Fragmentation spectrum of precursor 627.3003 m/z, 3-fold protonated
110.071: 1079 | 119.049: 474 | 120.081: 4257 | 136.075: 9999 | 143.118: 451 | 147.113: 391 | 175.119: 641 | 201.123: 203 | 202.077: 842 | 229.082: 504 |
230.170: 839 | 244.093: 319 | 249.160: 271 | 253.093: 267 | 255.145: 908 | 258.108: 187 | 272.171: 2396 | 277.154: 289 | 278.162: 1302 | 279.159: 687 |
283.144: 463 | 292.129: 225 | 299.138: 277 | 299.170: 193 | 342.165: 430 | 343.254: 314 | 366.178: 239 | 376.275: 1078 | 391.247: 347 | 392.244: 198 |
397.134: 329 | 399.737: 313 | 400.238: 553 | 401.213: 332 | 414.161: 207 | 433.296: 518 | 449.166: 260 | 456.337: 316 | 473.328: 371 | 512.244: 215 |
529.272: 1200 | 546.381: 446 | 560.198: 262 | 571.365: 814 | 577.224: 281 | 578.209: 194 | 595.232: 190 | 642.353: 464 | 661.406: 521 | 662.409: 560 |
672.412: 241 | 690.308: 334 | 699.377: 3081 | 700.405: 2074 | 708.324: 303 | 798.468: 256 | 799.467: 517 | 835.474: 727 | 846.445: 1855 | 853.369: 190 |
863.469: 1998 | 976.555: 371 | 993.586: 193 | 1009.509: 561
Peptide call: QDSTYLYYFGIQEPR (secure)
Calculated monoisotopic mass: 1878.8788 Da; Precursor error: +0.1 ppm; Share of listed intensity explained: 56%; Backbone bonds with an ion: 11 of 14; Order not shown by the fragments: Q1-D2, S3-Y5
Fragment ions: 120.081 -> immonium F, 136.075 -> immonium Y, 175.119 -> y1, 244.093 -> b2, 249.160 -> int YL-CO, 255.145 -> y2-NH3, 258.108 -> int QE, 272.171 -> y2, 277.154 -> int YL, 299.170 -> int GIQ, 401.213 -> y3, 414.161 -> b4-H2O, 512.244 -> y4-NH3, 529.272 -> y4, 577.224 -> b5-H2O, 578.209 -> b5-NH3, 595.232 -> b5, 642.353 -> y5, 690.308 -> b6-H2O, 699.377 -> y6, 708.324 -> b6, 846.445 -> y7, 853.369 -> b7-H2O, 1009.509 -> y8

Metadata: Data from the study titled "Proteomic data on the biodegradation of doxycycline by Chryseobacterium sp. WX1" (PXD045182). This sample is of Chryseobacterium sp. P567 origin. Conditions of this sample: strain: WX1; material: cells; time: 24 h; medium: doxycycline degradation medium. Enzymatic digestion was performed using trypsin. MS instrument: Orbitrap Exploris 480 | fragmentation: HCD.